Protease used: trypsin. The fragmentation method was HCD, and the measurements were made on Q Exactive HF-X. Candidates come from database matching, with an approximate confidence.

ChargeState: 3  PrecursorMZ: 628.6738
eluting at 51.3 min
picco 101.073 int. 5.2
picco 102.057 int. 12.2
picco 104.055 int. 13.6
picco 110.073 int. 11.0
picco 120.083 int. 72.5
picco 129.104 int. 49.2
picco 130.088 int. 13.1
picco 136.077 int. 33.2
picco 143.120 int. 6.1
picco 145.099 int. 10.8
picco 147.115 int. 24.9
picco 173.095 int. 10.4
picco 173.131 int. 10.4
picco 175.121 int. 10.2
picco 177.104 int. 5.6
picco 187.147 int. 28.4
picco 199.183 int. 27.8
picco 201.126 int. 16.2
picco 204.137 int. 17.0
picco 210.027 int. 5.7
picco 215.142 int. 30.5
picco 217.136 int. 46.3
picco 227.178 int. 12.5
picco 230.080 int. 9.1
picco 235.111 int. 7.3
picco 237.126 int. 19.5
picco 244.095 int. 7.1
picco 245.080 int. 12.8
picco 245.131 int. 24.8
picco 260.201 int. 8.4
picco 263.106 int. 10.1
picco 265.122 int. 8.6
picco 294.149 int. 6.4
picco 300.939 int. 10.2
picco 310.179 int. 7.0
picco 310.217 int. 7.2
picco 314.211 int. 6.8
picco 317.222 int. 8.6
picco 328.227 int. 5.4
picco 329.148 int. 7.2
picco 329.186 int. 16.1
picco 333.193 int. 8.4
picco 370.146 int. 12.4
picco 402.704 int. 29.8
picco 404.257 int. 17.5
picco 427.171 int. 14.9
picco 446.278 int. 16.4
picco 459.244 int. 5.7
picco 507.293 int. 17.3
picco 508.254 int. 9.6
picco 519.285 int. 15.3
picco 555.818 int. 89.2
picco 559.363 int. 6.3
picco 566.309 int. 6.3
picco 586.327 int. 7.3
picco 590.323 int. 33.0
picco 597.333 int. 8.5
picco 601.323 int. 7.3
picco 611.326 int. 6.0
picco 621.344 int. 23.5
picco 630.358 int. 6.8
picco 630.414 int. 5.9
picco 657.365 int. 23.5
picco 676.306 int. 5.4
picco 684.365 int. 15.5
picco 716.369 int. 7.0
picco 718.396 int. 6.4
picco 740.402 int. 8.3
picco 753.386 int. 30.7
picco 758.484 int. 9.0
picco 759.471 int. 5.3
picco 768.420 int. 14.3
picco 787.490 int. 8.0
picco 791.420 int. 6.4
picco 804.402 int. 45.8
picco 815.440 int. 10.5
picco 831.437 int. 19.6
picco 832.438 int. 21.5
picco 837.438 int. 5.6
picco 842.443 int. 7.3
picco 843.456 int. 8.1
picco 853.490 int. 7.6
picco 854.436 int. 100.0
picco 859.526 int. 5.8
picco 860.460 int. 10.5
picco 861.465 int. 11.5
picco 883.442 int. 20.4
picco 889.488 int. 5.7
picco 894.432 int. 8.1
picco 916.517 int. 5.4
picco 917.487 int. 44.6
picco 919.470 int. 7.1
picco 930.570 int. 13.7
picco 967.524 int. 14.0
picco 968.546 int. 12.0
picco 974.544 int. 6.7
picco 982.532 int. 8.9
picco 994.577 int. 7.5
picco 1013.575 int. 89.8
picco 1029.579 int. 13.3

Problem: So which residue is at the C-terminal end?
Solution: K, that is, lysine.

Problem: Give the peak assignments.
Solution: 147.115 (y1), 204.137 (y2), 317.222 (y3), 404.257 (y4), 519.285 (y5), 590.323 (y6), 753.386 (y7), 854.436 (y8), 967.524 (y9), 586.327 (b5), 657.365 (b6), 329.186 (b6(2+)), 804.402 (b7), 402.704 (b7(2+)), 917.487 (b8), 459.244 (b8(2+)), 566.309 (b10(2+)), 129.104 (y1-H2O), 130.088 (y1-NH3), 740.402 (b7-CH4SO), 853.490 (b8-CH4SO), 889.488 (a8), 310.217 (int(LIT-H2O)), 328.227 (int(LIT)), 102.057 (imm(E)), 104.055 (imm(M)), 136.077 (imm(Y))

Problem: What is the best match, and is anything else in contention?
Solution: KLTNEAM[Oxidation]LITYADSLGK (0.99)

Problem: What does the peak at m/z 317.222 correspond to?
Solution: The peak at m/z 317.222 is assigned to y3, which represents the last 3 residues (LGK), charge 1+.

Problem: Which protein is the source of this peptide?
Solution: Sucrose phosphorylase (gtfA, A0AB35FY39, Leuconostoc gelidum), residues 3 to 19 (shared; other genes: 2).

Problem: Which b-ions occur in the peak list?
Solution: b5, b6, b7, b8 and b10.